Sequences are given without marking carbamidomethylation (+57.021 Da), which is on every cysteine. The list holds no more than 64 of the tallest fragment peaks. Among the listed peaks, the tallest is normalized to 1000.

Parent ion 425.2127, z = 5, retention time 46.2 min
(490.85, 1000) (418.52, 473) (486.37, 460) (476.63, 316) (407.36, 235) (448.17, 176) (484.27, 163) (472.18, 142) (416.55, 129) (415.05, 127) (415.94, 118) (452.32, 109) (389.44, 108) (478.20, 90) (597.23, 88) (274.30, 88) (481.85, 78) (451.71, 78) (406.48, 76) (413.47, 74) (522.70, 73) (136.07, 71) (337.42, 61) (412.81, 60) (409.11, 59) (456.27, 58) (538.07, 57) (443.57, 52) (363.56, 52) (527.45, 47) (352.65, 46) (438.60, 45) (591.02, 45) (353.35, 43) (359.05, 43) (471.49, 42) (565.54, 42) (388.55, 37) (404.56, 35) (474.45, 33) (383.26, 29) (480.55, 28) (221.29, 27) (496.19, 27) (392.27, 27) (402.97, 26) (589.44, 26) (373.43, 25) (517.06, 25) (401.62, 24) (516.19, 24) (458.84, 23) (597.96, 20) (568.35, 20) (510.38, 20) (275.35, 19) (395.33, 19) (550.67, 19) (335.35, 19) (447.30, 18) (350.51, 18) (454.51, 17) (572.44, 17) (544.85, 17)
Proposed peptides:
1. YGLSHDHTHDEIKDTVVR | very strong
Formula: C91H140N28O31 | Calculated mass: 2121.0239 Da | Mass error: +1.5 ppm | Share of listed intensity explained: 7% | Backbone bonds with an ion: 4 of 17 | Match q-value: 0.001 | From protein: Zinc-regulated transporter 1 (ZRT1, P32804) | Residues: 155-172 | Residues the ladder does not order: Y1-D6, H7-K13, T15-V16, V17-R18
Fragment assignments:
(490.85, 1000)[none] (418.52, 473)[none] (486.37, 460)[none] (476.63, 316)[none] (407.36, 235)[none] (448.17, 176)[none] (484.27, 163)[y12³⁺] (472.18, 142)[none] (416.55, 129)[none] (415.05, 127)[none] (415.94, 118)[none] (452.32, 109)[none] (389.44, 108)[none] (478.20, 90)[none] (597.23, 88)[y15³⁺ or y10-H2O²⁺] (274.30, 88)[y2] (481.85, 78)[none] (451.71, 78)[none] (406.48, 76)[none] (413.47, 74)[none] (522.70, 73)[none] (136.07, 71)[none] (337.42, 61)[none] (412.81, 60)[none] (409.11, 59)[none] (456.27, 58)[none] (538.07, 57)[none] (443.57, 52)[none] (363.56, 52)[none] (527.45, 47)[none] (352.65, 46)[none] (438.60, 45)[none] (591.02, 45)[none] (353.35, 43)[none] (359.05, 43)[none] (471.49, 42)[none] (565.54, 42)[none] (388.55, 37)[none] (404.56, 35)[none] (474.45, 33)[y4] (383.26, 29)[none] (480.55, 28)[none] (221.29, 27)[none] (496.19, 27)[none] (392.27, 27)[none] (402.97, 26)[none] (589.44, 26)[y5] (373.43, 25)[none] (517.06, 25)[none] (401.62, 24)[none] (516.19, 24)[none] (458.84, 23)[none] (597.96, 20)[none] (568.35, 20)[none] (510.38, 20)[none] (275.35, 19)[none] (395.33, 19)[none] (550.67, 19)[none] (335.35, 19)[none] (447.30, 18)[none] (350.51, 18)[none] (454.51, 17)[none] (572.44, 17)[none] (544.85, 17)[none]

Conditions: Material from Saccharomyces cerevisiae was analysed. Experimental condition: material: mother cells; treatment: alpha-factor synchronization; time: one cell cycle after G1 release; fraction: fraction 12. Digested with trypsin. MS used: LTQ Orbitrap. MS2 resolution: low (0.5 m/z tolerance).